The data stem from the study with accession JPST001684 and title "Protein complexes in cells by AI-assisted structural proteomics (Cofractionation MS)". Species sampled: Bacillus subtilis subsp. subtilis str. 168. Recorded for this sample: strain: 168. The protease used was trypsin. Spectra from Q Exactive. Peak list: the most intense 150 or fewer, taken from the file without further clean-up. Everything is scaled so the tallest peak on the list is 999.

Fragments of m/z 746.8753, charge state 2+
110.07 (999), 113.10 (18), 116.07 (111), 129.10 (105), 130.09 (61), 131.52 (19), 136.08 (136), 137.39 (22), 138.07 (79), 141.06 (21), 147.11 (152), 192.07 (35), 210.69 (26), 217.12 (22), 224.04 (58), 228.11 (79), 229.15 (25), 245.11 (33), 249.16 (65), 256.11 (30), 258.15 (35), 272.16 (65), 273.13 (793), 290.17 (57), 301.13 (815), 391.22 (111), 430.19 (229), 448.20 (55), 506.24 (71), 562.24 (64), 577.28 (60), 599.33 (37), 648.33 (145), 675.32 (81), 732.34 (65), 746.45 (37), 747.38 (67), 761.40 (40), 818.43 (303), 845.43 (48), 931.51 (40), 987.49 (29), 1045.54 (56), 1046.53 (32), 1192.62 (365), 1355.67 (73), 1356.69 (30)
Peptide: HYFNIGIAADTE(+14.02)K
Conf.: 0.90
PTMs: methylation on E12 | Elemental formula: C68H101N17O21 | Mass error: +0.2 ppm | Cleavages seen: 12 of 12 | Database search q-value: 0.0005 | Species: Bacillus subtilis | Order taken from the database: none
Peak identities: 147.11 is y1, 290.17 is y2, 391.22 is y3, 506.24 is y4, 577.28 is y5, 761.40 is y7, 818.43 is y8, 931.51 is y9, 1045.54 is y10, 1192.62 is y11, 1355.67 is y12, 301.13 is b2, 448.20 is b3, 562.24 is b4, 675.32 is b5, 732.34 is b6, 845.43 is b7, 987.49 is b9, 129.10 is y1-18, 130.09 is y1-17, 272.16 is y2-18, 430.19 is b3-18, 273.13 is a2, 217.12 is internal TE(+14.02)-28, 245.11 is internal TE(+14.02), 110.07 is H immonium, 136.08 is Y immonium